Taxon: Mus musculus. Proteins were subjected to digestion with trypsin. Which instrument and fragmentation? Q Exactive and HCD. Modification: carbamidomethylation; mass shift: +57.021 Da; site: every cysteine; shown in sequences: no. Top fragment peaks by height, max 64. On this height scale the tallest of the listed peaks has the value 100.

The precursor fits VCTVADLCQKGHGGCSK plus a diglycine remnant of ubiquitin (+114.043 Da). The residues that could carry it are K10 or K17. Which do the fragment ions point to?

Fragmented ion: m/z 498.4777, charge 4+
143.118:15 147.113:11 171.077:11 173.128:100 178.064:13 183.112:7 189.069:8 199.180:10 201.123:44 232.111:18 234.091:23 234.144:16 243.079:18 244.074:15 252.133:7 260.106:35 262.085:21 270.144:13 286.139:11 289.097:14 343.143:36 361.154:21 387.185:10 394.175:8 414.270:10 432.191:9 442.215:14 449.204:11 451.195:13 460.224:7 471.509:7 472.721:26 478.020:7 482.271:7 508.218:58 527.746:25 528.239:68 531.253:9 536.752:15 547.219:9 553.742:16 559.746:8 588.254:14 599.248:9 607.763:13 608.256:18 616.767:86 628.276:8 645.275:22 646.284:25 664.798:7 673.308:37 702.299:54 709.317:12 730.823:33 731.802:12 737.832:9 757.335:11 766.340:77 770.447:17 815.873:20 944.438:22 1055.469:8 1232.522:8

The modification sits at K10, so the peptide is VCTVADLCQK[GG]GHGGCSK. For y2 at 234.144, y6 at 645.275 and y7 at 702.299, K10 gives a match and placement on K17 gives none.

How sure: very strong, 99%
What each peak is: [(173.13, "TV-CO internal"), (616.77, "y10(2+)"), (766.34, "y13(2+)"), (528.24, "y9-NH3(2+)"), (508.22, "y5"), (702.30, "y7"), (201.12, "TV internal"), (673.31, "y11(2+)"), (343.14, "b3-H2O"), (260.11, "b2"), (730.82, "y12(2+)"), (472.72, "y8(2+)"), (527.75, "y9-H2O(2+)"), (646.28, "b6"), (234.09, "CT-CO internal"), (944.44, "y8"), (645.28, "y6"), (262.09, "CT internal"), (361.15, "b3"), (815.87, "y14(2+)"), (608.26, "y10-NH3(2+)"), (232.11, "a2"), (234.14, "y2"), (536.75, "y9(2+)"), (244.07, "CT-H2O internal"), (442.22, "b4-H2O"), (289.10, "CQ internal"), (588.25, "CQK[GG]G internal"), (607.76, "y10-H2O(2+)"), (451.20, "y4"), (286.14, "VAD internal"), (147.11, "y1"), (757.34, "y13-H2O(2+)"), (449.20, "y11(3+)"), (387.19, "TVAD internal"), (531.25, "b5"), (432.19, "CTVA internal"), (394.18, "y3"), (1232.52, "y10"), (1055.47, "y9-NH3"), (628.28, "b6-H2O"), (460.22, "b4"), (183.11, "TV-H2O internal")]